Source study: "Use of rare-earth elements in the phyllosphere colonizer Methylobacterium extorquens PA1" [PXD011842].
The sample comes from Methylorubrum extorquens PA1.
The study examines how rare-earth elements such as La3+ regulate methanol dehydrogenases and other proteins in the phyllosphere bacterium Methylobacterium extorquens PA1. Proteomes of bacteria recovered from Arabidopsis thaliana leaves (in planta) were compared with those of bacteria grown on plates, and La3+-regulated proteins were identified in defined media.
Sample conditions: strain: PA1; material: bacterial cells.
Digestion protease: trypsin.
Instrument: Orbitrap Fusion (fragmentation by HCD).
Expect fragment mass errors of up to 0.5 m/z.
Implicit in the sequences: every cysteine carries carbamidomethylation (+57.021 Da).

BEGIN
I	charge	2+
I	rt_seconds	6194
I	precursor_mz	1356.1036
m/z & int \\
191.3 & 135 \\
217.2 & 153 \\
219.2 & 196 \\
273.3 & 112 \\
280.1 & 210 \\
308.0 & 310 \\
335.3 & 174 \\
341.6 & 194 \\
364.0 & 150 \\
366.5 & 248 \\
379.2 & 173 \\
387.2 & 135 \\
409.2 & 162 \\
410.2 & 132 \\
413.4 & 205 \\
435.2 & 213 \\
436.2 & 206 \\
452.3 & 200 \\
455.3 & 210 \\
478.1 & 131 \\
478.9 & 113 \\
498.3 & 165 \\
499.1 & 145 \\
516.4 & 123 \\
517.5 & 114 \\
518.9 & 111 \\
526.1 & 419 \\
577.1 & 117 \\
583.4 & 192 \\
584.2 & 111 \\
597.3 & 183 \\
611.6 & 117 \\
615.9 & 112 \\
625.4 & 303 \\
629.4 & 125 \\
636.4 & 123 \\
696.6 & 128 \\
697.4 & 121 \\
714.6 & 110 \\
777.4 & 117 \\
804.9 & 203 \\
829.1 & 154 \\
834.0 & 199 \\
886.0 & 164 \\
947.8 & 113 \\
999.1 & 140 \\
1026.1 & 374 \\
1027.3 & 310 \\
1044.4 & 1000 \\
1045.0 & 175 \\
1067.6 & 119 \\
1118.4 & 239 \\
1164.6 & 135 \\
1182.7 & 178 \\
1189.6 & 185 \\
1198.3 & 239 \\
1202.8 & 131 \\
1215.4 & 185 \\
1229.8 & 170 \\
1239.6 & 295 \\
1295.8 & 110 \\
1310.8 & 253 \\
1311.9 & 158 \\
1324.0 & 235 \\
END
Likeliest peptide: FAVCFPN[Deamidated]GCFAEAGGVSNELMTGFK (75%)
Neutral mass: 2710.193 Da
Peak labels: 219.2 b2 | 452.3 y4 | 478.1 b4 | 583.4 y5 | 597.3 a5 | 625.4 b5 | 696.6 y6 | 1044.4 y20^2 | 1182.7 y11 | 1239.6 y12 | 1310.8 y13 | 1311.9 y13 M+1